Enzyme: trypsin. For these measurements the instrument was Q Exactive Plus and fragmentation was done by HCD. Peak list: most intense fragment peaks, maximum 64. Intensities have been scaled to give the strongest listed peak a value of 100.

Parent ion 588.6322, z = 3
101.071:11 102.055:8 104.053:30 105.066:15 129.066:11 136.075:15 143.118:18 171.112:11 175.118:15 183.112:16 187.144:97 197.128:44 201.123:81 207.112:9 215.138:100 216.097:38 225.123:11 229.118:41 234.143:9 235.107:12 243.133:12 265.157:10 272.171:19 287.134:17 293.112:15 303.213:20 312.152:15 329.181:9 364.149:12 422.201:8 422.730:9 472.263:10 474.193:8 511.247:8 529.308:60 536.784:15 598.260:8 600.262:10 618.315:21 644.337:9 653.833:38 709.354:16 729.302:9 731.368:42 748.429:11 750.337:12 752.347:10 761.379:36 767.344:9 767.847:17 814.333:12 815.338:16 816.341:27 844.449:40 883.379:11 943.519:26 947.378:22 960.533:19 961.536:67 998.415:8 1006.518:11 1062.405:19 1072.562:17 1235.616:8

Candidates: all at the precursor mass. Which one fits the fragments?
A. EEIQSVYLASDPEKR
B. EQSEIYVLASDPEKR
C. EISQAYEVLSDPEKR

C - EISQAYEVLSDPEKR.

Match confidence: 99%
Peak assignments:
  215.138 a2
  201.123 internal-IS
  529.308 y4
  731.368 y6
  229.118 internal-EV
  844.449 y7
  216.097 internal-SQ
  653.833 y11++
  761.379 y13++
  943.519 y8
  618.315 y10++
  303.213 y2
  1072.562 y9
  287.134 internal-SQA
  183.112 internal-IS-H2O
  709.354 y12-NH3++
  136.075 imm Y
  293.112 internal-YE
  312.152 b3-H2O
  175.118 y1
  536.784 y9++
  243.133 b2
  235.107 internal-AY
  364.149 internal-AYE
  225.123 b2-H2O
  101.071 imm Q
  472.263 y8++
  265.157 y4++
  644.337 y5
  207.112 internal-AY-CO
  329.181 internal-ISQ
  422.730 y7++
  102.055 a1
  511.247 b5-H2O
  1235.616 y10